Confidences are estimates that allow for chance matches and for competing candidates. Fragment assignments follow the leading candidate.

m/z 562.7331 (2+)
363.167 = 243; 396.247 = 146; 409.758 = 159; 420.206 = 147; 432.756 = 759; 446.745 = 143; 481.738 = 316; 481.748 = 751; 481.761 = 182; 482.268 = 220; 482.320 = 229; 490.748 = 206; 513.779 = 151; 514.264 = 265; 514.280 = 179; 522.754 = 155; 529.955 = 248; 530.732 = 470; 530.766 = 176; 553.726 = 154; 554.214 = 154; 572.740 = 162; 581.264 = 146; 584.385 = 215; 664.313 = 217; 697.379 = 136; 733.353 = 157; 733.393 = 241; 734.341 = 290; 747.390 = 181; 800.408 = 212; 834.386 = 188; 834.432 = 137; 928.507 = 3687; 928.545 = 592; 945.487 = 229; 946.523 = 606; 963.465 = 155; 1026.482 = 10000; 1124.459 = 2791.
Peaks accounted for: b6 at 664.313 | y3-H3PO4 at 363.167 | b7-H3PO4 at 733.353 | precursor-CH4SO++ at 530.732 | precursor-H2O++ at 553.726 | precursor-NH3++ at 554.214 | precursor at 1124.459
Call: RGS[+79.9663]LLGS[+79.9663]M[+15.9949]K, 90%
Chemical formula: C39H75N13O19P2S; Mass error: +1.6 ppm; Explained intensity: 16%; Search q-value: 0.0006; Protein: Junctophilin-1 (JPH1, Q9HDC5); Protein's organism: Homo sapiens; Residues whose order the peaks leave open: R1-G6, S7-K9

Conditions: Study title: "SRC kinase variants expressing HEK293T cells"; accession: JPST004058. The sample material stems from Homo sapiens. Sample details: strain: HEK293T; material: cell lysate; extract: TiO2 phosphopeptide enrichment. The peptides come from proteins digested with trypsin.